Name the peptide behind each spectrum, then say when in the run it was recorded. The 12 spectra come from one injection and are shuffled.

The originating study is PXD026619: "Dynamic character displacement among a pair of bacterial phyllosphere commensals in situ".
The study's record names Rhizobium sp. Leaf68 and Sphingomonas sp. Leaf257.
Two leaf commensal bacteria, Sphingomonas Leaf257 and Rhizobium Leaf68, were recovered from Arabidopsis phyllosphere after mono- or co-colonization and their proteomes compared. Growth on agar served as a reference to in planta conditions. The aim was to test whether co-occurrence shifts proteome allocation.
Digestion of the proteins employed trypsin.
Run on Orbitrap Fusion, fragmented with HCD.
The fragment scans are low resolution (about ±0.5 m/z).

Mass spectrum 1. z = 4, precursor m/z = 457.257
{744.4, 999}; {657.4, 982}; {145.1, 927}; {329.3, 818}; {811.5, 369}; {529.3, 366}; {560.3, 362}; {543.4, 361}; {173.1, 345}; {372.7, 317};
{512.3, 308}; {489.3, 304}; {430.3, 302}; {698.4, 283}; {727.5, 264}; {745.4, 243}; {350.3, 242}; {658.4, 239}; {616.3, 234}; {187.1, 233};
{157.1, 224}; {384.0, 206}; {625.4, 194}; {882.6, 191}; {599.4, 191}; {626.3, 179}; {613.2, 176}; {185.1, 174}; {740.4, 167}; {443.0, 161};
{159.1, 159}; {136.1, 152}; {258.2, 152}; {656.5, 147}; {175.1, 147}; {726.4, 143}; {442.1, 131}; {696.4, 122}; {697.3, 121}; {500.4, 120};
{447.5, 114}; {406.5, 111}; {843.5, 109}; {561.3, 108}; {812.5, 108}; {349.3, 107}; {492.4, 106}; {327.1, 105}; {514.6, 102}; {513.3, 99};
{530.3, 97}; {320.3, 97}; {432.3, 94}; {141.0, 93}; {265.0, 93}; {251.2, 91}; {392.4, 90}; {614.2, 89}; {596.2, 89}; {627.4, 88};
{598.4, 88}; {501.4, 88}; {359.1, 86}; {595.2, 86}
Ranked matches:
* TAIVHLYNAVSPAWRK | high, 99%
Assigned peaks: 489.3 y3, 560.3 y4, 657.4 y5, 329.3 y5²⁺, 744.4 y6, 372.7 y6²⁺, 843.5 y7, 596.2 y10²⁺, 173.1 b2, 492.4 b9²⁺, 726.4 y6-H2O, 145.1 a2, 258.2 a3, 136.1 imm Y, 159.1 imm W, 561.3 y4 isotope, 658.4 y5 isotope, 745.4 y6 isotope
Recorded at 62.1 min

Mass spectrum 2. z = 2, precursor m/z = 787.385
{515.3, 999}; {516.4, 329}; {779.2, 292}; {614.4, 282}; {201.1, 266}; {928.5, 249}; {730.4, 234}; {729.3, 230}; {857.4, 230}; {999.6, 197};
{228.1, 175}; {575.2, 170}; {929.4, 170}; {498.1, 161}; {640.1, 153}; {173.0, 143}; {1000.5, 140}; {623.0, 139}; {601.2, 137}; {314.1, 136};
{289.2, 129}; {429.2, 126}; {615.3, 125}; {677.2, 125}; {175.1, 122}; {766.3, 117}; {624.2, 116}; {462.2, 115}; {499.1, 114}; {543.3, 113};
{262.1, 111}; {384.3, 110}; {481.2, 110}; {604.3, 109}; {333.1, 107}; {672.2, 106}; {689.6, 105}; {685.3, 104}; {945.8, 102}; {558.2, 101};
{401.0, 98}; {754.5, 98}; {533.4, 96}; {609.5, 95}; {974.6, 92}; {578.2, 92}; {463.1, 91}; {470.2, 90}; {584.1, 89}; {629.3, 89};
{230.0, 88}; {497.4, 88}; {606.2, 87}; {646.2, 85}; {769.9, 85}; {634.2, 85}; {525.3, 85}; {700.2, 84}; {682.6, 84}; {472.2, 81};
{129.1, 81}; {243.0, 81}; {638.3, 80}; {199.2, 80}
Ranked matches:
* AELNFAAQDVPENR | high, 99%
Assigned peaks: 175.1 y1, 289.2 y2, 515.3 y4, 614.4 y5, 729.3 y6, 857.4 y7, 429.2 y7²⁺, 928.5 y8, 999.6 y9, 201.1 b2, 314.1 b3, 575.2 b5, 646.2 b6, 629.3 b6-NH3, 173.0 a2, 516.4 y4 isotope, 615.3 y5 isotope, 929.4 y8 isotope, 1000.5 y9 isotope
Recorded at 52.9 min

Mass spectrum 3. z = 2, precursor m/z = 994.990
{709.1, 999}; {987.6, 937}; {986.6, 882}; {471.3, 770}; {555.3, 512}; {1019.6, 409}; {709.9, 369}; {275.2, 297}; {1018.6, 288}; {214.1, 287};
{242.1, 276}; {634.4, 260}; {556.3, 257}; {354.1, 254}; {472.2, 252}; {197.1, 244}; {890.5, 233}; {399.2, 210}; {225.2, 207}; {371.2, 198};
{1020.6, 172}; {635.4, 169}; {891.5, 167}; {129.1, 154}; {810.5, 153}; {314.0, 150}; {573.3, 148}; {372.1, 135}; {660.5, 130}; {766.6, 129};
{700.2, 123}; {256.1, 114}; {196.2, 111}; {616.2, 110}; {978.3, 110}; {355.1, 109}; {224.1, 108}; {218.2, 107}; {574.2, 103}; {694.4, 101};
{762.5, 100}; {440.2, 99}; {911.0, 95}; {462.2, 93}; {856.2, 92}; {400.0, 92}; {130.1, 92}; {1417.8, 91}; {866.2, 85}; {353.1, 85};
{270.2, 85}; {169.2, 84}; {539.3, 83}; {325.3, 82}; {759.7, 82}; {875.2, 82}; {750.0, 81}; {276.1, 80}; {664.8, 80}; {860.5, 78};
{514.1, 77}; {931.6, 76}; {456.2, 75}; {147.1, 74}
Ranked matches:
* QLESDPWDGAGAKYPVGAK | high, 99%
Assigned peaks: 147.1 y1, 218.2 y2, 275.2 y3, 471.3 y5, 634.4 y6, 762.5 y7, 890.5 y9, 1018.6 y11, 660.5 y13²⁺, 709.1 y14²⁺, 766.6 y15²⁺, 242.1 b2, 371.2 b3, 573.3 b5, 224.1 b2-H2O, 225.2 b2-NH3, 353.1 b3-H2O, 354.1 b3-NH3, 440.2 b4-H2O, 555.3 b5-H2O, 472.2 y5 isotope, 891.5 y9 isotope
Recorded at 54.4 min

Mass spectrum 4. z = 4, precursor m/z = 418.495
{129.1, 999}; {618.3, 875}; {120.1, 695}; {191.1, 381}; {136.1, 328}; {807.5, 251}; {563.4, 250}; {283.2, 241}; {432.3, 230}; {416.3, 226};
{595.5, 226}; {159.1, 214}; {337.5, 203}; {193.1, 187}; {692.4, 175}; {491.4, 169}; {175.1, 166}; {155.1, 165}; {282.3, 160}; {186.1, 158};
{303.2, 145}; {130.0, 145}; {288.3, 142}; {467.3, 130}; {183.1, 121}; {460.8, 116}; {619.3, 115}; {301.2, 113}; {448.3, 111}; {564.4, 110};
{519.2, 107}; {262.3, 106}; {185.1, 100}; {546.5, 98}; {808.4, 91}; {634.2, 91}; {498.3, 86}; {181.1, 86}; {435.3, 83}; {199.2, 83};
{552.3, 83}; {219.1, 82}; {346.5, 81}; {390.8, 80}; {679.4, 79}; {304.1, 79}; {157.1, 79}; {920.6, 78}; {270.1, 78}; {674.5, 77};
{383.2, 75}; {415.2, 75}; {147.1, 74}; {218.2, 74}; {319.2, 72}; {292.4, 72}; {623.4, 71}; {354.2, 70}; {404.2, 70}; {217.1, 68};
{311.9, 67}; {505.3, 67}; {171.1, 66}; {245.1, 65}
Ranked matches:
* KAPGKPTALDEFIRK | high, 99%
Assigned peaks: 147.1 y1, 303.2 y2, 416.3 y3, 563.4 y4, 282.3 y4²⁺, 692.4 y5, 807.5 y6, 404.2 y6²⁺, 920.6 y7, 460.8 y7²⁺, 595.5 y10²⁺, 354.2 b4, 129.1 y1-H2O, 674.5 y5-H2O, 183.1 b2-NH3, 120.1 imm F, 564.4 y4 isotope, 808.4 y6 isotope
Recorded at 42.5 min

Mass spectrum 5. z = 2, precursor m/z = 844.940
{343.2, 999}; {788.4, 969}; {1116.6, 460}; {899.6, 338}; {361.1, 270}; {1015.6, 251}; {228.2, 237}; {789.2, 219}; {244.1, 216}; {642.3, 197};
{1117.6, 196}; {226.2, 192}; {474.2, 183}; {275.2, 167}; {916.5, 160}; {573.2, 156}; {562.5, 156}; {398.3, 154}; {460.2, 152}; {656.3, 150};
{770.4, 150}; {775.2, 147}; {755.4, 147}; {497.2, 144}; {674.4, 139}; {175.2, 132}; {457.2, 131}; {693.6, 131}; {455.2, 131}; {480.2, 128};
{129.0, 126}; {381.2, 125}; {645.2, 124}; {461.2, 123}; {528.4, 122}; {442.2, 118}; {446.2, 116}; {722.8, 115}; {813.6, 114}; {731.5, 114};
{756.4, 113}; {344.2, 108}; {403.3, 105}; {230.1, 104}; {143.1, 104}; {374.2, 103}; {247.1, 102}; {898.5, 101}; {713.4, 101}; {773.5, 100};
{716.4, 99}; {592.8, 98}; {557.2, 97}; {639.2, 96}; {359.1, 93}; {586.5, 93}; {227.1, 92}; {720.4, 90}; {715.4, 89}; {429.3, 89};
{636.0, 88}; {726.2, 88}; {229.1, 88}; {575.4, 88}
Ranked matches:
* LNDMVTVQPETWKK | high, 99%
Assigned peaks: 275.2 y2, 562.5 y4, 788.4 y6, 916.5 y7, 1015.6 y8, 1116.6 y9, 731.5 y12²⁺, 228.2 b2, 343.2 b3, 474.2 b4, 573.2 b5, 674.4 b6, 773.5 b7, 899.6 y7-NH3, 457.2 b4-NH3, 656.3 b6-H2O, 755.4 b7-H2O, 446.2 a4, 789.2 y6 isotope, 1117.6 y9 isotope
Recorded at 53.7 min

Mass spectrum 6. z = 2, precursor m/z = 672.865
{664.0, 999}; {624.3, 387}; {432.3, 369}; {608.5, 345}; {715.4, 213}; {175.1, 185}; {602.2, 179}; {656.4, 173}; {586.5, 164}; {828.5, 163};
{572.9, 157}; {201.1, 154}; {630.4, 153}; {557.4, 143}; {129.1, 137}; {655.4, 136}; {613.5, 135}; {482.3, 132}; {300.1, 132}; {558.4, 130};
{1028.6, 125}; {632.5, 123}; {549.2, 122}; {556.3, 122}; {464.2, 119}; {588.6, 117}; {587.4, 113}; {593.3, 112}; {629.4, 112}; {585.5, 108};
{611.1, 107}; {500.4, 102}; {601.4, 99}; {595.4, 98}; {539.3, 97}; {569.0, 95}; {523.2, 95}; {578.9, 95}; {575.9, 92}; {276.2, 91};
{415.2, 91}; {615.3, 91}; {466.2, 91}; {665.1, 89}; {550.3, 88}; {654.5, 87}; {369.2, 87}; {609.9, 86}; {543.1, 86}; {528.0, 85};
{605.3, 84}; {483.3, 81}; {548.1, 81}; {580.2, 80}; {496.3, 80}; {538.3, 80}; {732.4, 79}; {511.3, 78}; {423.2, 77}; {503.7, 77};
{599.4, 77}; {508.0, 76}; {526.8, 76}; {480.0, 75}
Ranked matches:
* EAVSLIANDRTR | high, 99%
Assigned peaks: 175.1 y1, 276.2 y2, 432.3 y3, 732.4 y6, 423.2 y7²⁺, 480.0 y8²⁺, 572.9 y10²⁺, 608.5 y11²⁺, 201.1 b2, 300.1 b3, 500.4 b5, 613.5 b6, 715.4 y6-NH3, 828.5 y7-NH3, 1028.6 y9-NH3, 599.4 y11-H2O²⁺, 369.2 b4-H2O, 482.3 b5-H2O, 595.4 b6-H2O, 664.0 parent-H2O²⁺
Recorded at 34.1 min

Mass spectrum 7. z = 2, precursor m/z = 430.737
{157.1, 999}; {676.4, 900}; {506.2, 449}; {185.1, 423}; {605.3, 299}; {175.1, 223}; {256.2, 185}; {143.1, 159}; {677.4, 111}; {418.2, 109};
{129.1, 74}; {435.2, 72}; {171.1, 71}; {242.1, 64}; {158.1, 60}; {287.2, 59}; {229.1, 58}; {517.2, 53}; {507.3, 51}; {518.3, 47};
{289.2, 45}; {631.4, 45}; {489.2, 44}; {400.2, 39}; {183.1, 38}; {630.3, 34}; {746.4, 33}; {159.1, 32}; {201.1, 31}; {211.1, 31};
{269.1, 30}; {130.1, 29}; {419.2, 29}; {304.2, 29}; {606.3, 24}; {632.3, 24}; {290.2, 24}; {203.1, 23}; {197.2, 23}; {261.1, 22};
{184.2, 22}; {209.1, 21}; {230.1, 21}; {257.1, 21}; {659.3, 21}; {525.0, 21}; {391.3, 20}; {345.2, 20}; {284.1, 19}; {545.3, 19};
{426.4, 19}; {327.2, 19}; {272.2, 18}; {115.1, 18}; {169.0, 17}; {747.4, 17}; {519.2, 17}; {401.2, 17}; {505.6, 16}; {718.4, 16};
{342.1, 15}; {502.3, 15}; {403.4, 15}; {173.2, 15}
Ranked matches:
* AIAVAMER | high, 99%
Assigned peaks: 175.1 y1, 304.2 y2, 435.2 y3, 506.2 y4, 605.3 y5, 676.4 y6, 185.1 b2, 256.2 b3, 287.2 y2-NH3, 418.2 y3-NH3, 489.2 y4-NH3, 659.3 y6-NH3, 157.1 a2 or y1-H2O, 419.2 y3-NH3 isotope, 507.3 y4 isotope, 606.3 y5 isotope, 677.4 y6 isotope
Recorded at 34.6 min

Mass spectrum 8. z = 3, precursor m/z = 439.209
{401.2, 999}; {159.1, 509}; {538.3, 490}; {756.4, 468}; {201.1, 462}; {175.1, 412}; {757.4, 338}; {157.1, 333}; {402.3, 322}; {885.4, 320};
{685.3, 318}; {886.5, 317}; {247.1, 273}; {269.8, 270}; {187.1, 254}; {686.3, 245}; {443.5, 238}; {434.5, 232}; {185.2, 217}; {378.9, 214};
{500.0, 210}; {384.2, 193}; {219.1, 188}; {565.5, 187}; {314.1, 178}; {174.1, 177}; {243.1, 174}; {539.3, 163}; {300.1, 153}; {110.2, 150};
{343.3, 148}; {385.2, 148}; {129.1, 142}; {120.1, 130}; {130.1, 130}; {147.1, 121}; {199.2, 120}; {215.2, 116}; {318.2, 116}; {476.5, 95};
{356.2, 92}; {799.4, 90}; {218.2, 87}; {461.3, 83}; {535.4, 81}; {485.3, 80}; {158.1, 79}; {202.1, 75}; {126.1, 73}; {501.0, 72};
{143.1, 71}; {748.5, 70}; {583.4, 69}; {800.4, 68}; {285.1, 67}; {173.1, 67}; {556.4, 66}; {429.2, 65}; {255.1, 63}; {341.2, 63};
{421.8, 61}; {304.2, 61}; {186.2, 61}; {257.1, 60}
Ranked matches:
* MDALEAFHPER | high, 99%
Assigned peaks: 175.1 y1, 304.2 y2, 401.2 y3, 201.1 y3²⁺, 538.3 y4, 269.8 y4²⁺, 685.3 y5, 343.3 y5²⁺, 756.4 y6, 378.9 y6²⁺, 885.4 y7, 443.5 y7²⁺, 500.0 y8²⁺, 535.4 y9²⁺, 247.1 b2, 318.2 b3, 157.1 y1-H2O, 384.2 y3-NH3, 300.1 b3-H2O, 219.1 a2, 120.1 imm F, 402.3 y3 isotope, 539.3 y4 isotope
Recorded at 55.2 min

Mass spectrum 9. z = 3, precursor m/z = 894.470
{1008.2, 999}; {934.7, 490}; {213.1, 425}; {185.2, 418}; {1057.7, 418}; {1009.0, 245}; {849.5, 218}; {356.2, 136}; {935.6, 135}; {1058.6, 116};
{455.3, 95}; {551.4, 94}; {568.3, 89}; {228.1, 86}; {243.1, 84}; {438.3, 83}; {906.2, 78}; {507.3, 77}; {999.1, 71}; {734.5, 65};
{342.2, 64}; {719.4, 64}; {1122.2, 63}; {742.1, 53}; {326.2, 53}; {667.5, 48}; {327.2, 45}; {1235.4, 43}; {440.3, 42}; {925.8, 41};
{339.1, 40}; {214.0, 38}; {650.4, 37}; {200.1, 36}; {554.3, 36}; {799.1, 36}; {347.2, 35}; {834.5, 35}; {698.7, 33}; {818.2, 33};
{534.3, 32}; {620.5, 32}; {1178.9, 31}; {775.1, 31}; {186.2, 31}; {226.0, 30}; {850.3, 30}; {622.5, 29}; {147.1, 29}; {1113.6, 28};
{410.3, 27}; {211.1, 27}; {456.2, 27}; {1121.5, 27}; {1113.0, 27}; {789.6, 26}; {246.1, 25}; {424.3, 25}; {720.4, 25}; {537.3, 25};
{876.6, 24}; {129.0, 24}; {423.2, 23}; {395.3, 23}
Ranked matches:
* LVINQVFGITEREGQYDVIC(+57.02)TVK | high, 99%
Assigned peaks: 147.1 y1, 246.1 y2, 347.2 y3, 507.3 y4, 620.5 y5, 719.4 y6, 734.5 y12²⁺, 799.1 y13²⁺, 849.5 y14²⁺, 934.7 y16²⁺, 1008.2 y17²⁺, 1057.7 y18²⁺, 1121.5 y19²⁺, 213.1 b2, 326.2 b3, 440.3 b4, 568.3 b5, 667.5 b6, 228.1 y2-H2O, 551.4 b5-NH3, 650.4 b6-NH3, 185.2 a2, 720.4 y6 isotope
Recorded at 95.5 min

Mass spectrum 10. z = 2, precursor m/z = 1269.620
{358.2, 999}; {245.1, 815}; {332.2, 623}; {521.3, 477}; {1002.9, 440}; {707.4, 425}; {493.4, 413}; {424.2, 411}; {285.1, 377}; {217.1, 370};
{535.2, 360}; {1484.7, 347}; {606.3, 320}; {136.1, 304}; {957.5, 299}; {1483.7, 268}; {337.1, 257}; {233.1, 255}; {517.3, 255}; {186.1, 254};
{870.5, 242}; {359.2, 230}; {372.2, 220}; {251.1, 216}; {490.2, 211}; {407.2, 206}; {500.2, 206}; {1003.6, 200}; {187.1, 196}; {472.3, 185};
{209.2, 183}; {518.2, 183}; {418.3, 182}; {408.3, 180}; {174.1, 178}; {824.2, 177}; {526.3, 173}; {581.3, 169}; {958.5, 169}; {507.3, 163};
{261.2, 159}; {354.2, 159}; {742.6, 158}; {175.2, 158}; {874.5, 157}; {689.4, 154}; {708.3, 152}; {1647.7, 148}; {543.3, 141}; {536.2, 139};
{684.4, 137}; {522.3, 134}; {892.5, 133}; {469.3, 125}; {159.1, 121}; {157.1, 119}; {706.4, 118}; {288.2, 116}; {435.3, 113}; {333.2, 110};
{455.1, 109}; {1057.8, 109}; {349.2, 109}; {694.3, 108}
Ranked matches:
* YSVGQPFLYPDNSLSYTGNFLR | high, 99%
Assigned peaks: 288.2 y2, 435.3 y3, 606.3 y5, 707.4 y6, 870.5 y7, 957.5 y8, 1483.7 y13, 742.6 y13²⁺, 1002.9 y17²⁺, 251.1 b2, 407.2 b4, 535.2 b5, 892.5 b8, 157.1 y1-H2O, 418.3 y3-NH3, 689.4 y6-H2O, 233.1 b2-H2O, 332.2 b3-H2O, 517.3 b5-H2O, 874.5 b8-H2O, 507.3 a5, 536.2 b5 isotope, 708.3 y6 isotope, 958.5 y8 isotope
Recorded at 102.3 min

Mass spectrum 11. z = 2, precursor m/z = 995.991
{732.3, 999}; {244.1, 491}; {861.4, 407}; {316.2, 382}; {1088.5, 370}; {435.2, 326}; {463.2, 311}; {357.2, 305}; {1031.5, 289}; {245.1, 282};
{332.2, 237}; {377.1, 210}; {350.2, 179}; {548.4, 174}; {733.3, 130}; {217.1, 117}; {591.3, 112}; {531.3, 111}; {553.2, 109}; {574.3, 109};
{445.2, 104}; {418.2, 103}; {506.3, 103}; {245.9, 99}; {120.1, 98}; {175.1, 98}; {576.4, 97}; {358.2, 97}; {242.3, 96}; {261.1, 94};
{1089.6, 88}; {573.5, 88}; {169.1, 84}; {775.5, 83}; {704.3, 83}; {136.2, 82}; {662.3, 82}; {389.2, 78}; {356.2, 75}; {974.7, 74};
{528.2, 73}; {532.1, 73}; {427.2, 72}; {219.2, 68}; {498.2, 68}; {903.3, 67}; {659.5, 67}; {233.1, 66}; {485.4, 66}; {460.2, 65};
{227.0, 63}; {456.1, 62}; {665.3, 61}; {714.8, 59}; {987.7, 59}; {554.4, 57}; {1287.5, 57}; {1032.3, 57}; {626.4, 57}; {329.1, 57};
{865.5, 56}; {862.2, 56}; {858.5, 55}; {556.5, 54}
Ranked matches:
* LMAFLQAQGGIEPEEMAR | high, 99%
Assigned peaks: 175.1 y1, 377.1 y3, 506.3 y4, 732.3 y6, 861.4 y7, 1031.5 y9, 1088.5 y10, 1287.5 y12, 245.1 b2, 316.2 b3, 463.2 b4, 576.4 b5, 704.3 b6, 775.5 b7, 227.0 b2-H2O, 445.2 b4-H2O, 217.1 a2, 435.2 a4, 548.4 a5, 120.1 imm F, 733.3 y6 isotope, 1089.6 y10 isotope
Recorded at 87.4 min

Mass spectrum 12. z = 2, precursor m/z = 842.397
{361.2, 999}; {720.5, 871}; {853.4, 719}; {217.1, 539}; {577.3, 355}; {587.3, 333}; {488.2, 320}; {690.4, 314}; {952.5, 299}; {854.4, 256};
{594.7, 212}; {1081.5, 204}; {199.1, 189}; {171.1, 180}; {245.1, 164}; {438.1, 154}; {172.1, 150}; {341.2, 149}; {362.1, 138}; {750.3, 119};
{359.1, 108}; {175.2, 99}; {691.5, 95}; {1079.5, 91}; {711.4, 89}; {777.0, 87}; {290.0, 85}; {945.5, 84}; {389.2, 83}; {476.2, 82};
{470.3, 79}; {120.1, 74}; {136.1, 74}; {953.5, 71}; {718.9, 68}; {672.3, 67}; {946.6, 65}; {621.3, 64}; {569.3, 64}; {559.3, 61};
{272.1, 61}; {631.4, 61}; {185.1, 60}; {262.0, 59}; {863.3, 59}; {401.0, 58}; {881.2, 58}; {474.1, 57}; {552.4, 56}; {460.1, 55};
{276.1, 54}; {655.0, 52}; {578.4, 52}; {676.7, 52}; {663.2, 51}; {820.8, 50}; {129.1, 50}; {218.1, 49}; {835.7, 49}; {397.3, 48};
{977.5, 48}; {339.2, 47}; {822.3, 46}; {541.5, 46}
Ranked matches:
* MLPTC(+57.02)EVYITDWR | high, 99%
Assigned peaks: 175.2 y1, 361.2 y2, 476.2 y3, 577.3 y4, 690.4 y5, 853.4 y6, 952.5 y7, 1081.5 y8, 541.5 y8²⁺, 621.3 y9²⁺, 720.5 y11²⁺, 777.0 y12²⁺, 245.1 b2, 559.3 y4-H2O, 711.4 y11-H2O²⁺, 217.1 a2, 1079.5 a9, 136.1 imm Y, 362.1 y2 isotope, 578.4 y4 isotope, 691.5 y5 isotope, 854.4 y6 isotope, 953.5 y7 isotope
Recorded at 84.7 min